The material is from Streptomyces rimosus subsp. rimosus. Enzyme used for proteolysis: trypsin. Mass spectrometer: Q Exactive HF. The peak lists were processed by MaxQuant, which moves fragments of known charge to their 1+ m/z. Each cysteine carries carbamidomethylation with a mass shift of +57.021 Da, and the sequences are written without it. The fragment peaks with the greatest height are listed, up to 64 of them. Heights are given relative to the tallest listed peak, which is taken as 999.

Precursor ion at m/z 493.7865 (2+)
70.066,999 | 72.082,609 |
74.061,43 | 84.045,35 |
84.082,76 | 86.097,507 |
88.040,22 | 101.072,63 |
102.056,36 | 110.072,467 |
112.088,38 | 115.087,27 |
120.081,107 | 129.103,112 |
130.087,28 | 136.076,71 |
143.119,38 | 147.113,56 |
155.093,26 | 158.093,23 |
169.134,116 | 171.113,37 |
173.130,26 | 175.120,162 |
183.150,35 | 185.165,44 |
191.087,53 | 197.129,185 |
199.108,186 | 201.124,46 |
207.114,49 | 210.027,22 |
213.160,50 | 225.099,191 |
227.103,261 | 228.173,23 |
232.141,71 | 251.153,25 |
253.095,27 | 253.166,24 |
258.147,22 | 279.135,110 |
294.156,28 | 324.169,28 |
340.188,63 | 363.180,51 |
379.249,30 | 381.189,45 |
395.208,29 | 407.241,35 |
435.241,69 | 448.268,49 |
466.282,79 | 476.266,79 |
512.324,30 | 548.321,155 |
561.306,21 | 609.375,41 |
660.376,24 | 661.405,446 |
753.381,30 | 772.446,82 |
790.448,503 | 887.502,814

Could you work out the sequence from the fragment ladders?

The 2+ precursor at m/z 493.7865 corresponds to a neutral mass of 985.558 Da.

y fragments, read from the C-terminus, starting with one water and one proton (19.018):
y2 279.135: +260.117 = a gap that could be L/I + M(+15.99), or P + Y
y3 435.241: +156.106 = R
y4 548.321: +113.080 = L/I
y5 661.405: +113.084 = L/I
y6 790.448: +129.043 = E
y7 887.502: +97.054 = P
Interval from the last y ion to the full peptide (MH+): 99.06 = V

The steps fix VPELLR[gap 260.117], where a mass stands for residues that they leave open. L = Leu or Ile.

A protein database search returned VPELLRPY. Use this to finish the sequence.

Gap 260.117 -> PY (260.116)
The whole peptide comes to 985.560 Da, against 985.558 measured.

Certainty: 0.99
Labelled peaks:
70.066  immonium P
72.082  immonium V
84.045  immonium E-H2O
86.097  immonium L/I
102.056  immonium E
112.088  immonium R-NH3
136.076  immonium Y
169.134  a2
197.129  b2
199.108  int(PE-CO)
227.103  int(PE)
279.135  y2
340.188  int(PEL)
435.241  y3
512.324  int(ELLR)
548.321  y4
609.375  int(PELLR)
661.405  y5
772.446  y6-H2O
790.448  y6
887.502  y7